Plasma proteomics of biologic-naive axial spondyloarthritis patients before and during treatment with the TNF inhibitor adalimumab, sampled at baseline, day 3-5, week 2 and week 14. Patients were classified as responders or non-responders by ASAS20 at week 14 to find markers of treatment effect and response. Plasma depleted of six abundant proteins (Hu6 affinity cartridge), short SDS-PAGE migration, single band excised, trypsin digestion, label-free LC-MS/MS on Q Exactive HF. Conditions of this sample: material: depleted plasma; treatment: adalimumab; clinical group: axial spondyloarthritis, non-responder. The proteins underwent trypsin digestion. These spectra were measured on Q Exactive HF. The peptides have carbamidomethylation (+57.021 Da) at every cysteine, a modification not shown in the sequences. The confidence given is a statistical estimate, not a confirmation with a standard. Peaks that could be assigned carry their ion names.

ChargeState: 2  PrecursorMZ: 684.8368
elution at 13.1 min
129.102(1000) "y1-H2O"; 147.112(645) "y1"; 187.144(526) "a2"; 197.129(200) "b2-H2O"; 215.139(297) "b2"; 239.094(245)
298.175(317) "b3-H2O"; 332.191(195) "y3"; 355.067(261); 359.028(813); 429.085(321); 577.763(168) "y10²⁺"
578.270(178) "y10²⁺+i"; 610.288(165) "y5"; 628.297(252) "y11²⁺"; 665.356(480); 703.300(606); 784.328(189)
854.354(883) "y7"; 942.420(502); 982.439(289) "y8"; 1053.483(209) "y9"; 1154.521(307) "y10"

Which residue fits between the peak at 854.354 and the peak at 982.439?
Spacing 128.085 -> lysine (K), residue mass 128.095.

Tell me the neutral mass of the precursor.
Applying (m/z − 1.00728) × 2 yields 1367.659 Da.

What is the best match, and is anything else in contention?
ITTAKEN[Deamidated]YDNAK (probable, 95%)

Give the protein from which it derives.
Attractin (ATRN, O75882), residues 802 to 813.

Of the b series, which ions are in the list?
b2.

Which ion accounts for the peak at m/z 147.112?
At m/z 147.112: y1, corresponding to the last residue (K), charge 1+.

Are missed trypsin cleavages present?
1, located after K5.